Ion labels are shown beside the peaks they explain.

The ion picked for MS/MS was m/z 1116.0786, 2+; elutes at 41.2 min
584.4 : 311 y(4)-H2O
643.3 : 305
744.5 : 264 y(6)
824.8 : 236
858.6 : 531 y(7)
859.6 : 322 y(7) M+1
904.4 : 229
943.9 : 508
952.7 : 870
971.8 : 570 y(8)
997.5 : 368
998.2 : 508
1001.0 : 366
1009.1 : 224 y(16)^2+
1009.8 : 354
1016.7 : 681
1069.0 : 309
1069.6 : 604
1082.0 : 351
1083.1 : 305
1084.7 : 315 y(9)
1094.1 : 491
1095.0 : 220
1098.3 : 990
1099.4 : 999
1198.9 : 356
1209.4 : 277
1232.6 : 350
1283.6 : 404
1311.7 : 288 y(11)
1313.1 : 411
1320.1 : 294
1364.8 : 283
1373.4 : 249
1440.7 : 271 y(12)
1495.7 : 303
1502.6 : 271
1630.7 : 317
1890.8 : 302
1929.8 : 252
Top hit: TIQQC(cam)C(cam)ENILLNAAWLKR (90%)
Calculated monoisotopic mass: 2230.1351 Da; Precursor mass error: +3.4 ppm; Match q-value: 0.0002; Protein match: Aminopeptidase (Npepps, F1M9V7); Residues: 884-901; Protein's organism: Rattus norvegicus; Stretches of unproven order: T1-I2, Q3-C6, N8-I9, A13-R18

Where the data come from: This sample is of Rattus norvegicus origin. The proteins were cleaved with trypsin. Spectra were acquired on LTQ Orbitrap Velos. Fragment tolerance: 0.5 m/z.